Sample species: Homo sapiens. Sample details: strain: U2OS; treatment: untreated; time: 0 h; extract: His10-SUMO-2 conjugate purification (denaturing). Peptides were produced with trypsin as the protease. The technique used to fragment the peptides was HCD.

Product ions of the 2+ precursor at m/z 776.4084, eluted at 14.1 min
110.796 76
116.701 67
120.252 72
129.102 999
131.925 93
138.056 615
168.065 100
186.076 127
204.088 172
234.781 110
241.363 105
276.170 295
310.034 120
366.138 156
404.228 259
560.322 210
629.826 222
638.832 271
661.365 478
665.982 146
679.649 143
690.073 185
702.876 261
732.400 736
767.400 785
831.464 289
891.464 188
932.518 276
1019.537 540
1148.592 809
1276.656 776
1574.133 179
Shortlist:
- FKQESTVATERQK	99%
Mods: none
Molecular formula: C66H110N20O23
Cleavages seen: 9 of 12
Protein: Pinin (PNN, Q9H307)
Organism: Homo sapiens
Neutral mass: 1550.802 Da
Assigned peaks: y1-H2O at 129.10, b2 at 276.17, b3 at 404.23, y4 at 560.32, y11-H2O++ at 629.83, y11++ at 638.83, y5 at 661.37, y12++ at 702.88, y6 at 732.40, precursor-H2O++ at 767.40, y7 at 831.46, b8 at 891.46, y8 at 932.52, y9 at 1019.54, y10 at 1148.59, y11 at 1276.66